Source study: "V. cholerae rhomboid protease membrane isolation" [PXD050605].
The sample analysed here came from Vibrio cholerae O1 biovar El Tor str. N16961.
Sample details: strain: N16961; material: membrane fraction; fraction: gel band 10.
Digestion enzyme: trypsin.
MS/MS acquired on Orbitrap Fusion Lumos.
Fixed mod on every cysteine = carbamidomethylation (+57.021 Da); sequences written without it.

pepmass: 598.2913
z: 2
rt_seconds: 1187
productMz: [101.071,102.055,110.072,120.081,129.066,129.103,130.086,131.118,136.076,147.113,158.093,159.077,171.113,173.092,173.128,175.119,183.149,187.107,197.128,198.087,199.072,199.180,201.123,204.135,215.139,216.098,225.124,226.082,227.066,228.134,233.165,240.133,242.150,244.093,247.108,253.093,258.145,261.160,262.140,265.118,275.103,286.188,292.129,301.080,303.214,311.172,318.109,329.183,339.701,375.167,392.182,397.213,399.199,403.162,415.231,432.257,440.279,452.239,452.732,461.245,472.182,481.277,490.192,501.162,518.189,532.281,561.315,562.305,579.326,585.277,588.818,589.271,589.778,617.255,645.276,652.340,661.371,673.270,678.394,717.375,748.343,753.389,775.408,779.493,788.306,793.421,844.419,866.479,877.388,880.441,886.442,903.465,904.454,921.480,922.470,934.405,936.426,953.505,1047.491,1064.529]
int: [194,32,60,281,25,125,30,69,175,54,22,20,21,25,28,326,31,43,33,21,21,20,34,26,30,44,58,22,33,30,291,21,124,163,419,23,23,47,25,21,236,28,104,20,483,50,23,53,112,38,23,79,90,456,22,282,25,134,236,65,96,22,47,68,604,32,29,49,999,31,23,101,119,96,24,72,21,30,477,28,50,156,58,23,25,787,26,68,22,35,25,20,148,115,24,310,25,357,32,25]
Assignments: y1 175.119 | y2 303.214 | y3 432.257 | y4 579.326 | y5 678.394 | y5²⁺ 339.701 | y6 793.421 | y6²⁺ 397.213 | y7 921.480 | y7²⁺ 461.245 | b2 275.103 | b3 403.162 | b4 518.189 | b5 617.255 | y1-NH3 158.093 | y2-NH3 286.188 | y3-NH3 415.231 | y4-H2O 561.315 | y4-NH3 562.305 | y5-NH3 661.371 | y6-H2O 775.408 | y7-H2O 903.465 | y7-NH3 904.454 | y7-H2O²⁺ 452.239 | y7-NH3²⁺ 452.732 | b4-NH3 501.162 | a2 247.108 | a3 375.167 | a4 490.192 | parent-NH3²⁺ 589.778 | int QD-CO 216.098 | int EK-H2O 240.133 | int QD 244.093 | int EK 258.145 | int YQ 292.129 | Q immonium 101.071 | E immonium 102.055 | F immonium 120.081 | Y immonium 136.076
Best match: (pyro)-QYQDVFEKR
Certainty: 0.99
Mods: cyclisation to pyroglutamate on the N-terminus; Calculated monoisotopic mass: 1194.5669 Da; Error: +0.9 ppm; From protein: Dihydrolipoyllysine-residue succinyltransferase component of 2-oxoglutarate dehydrogenase complex (VC_2086, Q9KQB4); Protein's organism: Vibrio cholerae; Precursor neutral mass: 1194.568 Da; Stretches of unproven order: Q1-Y2